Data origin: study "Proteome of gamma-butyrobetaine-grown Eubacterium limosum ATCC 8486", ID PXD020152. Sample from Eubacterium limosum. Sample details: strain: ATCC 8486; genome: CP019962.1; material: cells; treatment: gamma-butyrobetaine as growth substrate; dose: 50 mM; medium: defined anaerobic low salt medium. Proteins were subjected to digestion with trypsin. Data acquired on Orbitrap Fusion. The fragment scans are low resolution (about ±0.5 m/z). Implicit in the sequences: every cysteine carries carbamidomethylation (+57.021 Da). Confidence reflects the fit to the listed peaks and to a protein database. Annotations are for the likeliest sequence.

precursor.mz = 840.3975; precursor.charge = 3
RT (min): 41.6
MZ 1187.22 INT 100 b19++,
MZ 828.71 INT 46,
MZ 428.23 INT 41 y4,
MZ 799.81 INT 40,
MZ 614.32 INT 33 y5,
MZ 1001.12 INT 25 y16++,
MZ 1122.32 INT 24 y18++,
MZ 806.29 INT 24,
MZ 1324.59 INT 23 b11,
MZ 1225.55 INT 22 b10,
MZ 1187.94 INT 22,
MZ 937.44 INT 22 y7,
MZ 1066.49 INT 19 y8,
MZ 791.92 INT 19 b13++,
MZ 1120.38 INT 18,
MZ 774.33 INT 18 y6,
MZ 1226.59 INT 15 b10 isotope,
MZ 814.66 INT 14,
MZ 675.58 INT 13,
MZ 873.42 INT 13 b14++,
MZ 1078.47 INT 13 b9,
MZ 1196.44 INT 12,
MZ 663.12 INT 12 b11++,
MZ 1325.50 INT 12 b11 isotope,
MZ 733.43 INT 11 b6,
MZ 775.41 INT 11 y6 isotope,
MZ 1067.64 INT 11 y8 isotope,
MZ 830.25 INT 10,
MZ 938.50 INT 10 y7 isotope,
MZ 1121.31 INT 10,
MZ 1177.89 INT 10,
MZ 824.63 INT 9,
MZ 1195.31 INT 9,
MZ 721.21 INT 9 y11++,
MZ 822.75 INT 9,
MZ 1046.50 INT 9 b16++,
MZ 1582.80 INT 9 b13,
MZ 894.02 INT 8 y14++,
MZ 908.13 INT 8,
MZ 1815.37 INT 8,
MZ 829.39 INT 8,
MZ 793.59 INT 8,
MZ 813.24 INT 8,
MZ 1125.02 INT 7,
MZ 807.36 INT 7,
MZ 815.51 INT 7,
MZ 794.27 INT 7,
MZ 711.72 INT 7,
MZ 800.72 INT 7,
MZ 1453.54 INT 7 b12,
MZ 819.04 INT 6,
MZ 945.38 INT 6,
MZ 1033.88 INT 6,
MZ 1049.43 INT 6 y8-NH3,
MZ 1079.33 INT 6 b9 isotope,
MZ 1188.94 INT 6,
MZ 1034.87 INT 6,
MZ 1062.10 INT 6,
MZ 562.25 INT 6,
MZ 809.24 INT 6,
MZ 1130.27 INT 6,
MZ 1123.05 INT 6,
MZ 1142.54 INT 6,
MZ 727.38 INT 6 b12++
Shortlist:
- LYIEDVTDEFVEEYCWPALK 99%
Modifications: only the fixed ones
Formula: C117H167N23O37S
Calculated mass: 2518.1614 Da
Mass error: +3.7 ppm
Explained intensity: 57%
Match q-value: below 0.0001
Source protein: Argininosuccinate synthase (argG, A0A1H0N1J3)
Protein positions: 59-78
Organism: Eubacterium limosum